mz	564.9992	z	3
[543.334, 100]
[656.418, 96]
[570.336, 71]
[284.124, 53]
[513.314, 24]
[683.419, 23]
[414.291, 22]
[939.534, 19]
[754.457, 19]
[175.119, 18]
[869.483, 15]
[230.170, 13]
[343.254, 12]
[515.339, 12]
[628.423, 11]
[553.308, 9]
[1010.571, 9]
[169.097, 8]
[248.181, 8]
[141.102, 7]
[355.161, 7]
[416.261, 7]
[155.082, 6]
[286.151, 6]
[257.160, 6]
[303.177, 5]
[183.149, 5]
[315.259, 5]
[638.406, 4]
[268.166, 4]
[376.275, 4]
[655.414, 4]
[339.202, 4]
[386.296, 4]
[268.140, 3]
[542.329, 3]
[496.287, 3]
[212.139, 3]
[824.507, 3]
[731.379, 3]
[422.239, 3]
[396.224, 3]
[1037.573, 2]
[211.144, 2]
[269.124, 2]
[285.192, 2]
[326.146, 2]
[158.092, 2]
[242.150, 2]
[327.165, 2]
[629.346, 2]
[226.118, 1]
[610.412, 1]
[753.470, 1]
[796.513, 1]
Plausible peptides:
- (+229.16)-LAELPADALGPLQR: 99%
Molecular formula: C73[13C]4H130N19[15N]O22
Theoretical neutral mass: 1691.9773 Da
Protein: Insulin-like growth factor-binding protein complex acid labile subunit (IGFALS, P35858)
Position in protein: 470-483
Species: Homo sapiens
Observed mass: 1691.976 Da
Order not fixed by the main ion series: none
Peak labels: 175.12 -> y1 +R; 303.18 -> y2 +Q; 416.26 -> y3 +L; 513.31 -> y4 +P; 257.16 -> y4²⁺; 570.34 -> y5 +G; 683.42 -> y6 +L; 754.46 -> y7 +A; 869.48 -> y8 +D; 1037.57 -> y10 +PA; 343.25 -> b1 +(+229.16)-L; 414.29 -> b2 +A; 543.33 -> b3 +E; 656.42 -> b4 +L; 753.47 -> b5 +P; 824.51 -> b6 +A; 939.53 -> b7 +D; 1010.57 -> b8 +A; 158.09 -> y1-NH3; 286.15 -> y2-NH3; 496.29 -> y4-NH3; 553.31 -> y5-NH3; 638.41 -> b4-H2O; 315.26 -> a1; 386.30 -> a2; 515.34 -> a3; 628.42 -> a4; 796.51 -> a6; 141.10 -> int(PA-CO); 155.08 -> int(GP); 169.10 -> int(PA); 183.15 -> int(LP-CO); 211.14 -> int(LP); 242.15 -> int(LQ); 268.17 -> int(LGP); 284.12 -> int(PAD); 339.20 -> int(PLQ); 355.16 -> int(PADA); 396.22 -> int(GPLQ); 230.17 -> intact tag

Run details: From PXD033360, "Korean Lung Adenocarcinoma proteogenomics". The material is from Homo sapiens. Sample details: material: lung tissue; clinical group: never-smoker lung adenocarcinoma without EGFR or ALK alteration; extract: tryptic peptides, high-pH reversed-phase fraction, global proteome; fraction: 22. The peptides come from proteins digested with trypsin. Instrument: Q Exactive (fragmentation by HCD).